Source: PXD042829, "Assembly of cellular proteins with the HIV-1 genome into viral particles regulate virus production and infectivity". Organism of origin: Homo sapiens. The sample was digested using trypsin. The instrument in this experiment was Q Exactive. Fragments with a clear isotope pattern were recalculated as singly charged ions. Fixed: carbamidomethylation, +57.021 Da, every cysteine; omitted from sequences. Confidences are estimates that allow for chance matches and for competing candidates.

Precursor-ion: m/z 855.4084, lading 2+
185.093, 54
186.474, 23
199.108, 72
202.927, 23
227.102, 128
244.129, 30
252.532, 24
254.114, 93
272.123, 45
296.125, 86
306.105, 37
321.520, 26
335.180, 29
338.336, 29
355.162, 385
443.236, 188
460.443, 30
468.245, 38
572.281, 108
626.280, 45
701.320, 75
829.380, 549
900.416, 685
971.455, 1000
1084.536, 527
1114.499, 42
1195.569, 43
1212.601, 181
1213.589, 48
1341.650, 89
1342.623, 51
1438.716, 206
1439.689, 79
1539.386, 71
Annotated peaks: 443.236 y5, 572.281 y6 +E, 701.320 y7 +E, 829.380 y9 +GA, 900.416 y10 +A, 971.455 y11 +A, 1084.536 y12 +L, 1212.601 y13 +Q, 1341.650 y14 +E, 1438.716 y15 +P, 185.093 b2 +PS, 272.123 b3 +S, 626.280 b6 +PEQ, 1195.569 y13-NH3, 254.114 b3-H2O, 244.129 a3, 199.108 internal PE-CO, 227.102 internal PE, 355.162 internal PEQ, 468.245 internal PEQL
Top candidate: PSSPEQLAAGAEEGGGPR (very strong)
Chemical formula: C70H112N22O28; Bonds covered: 11 of 17; Species: Homo sapiens; Neutral mass: 1708.802 Da; Residues whose order the peaks leave open: P1-S2, G10-A11, G14-R18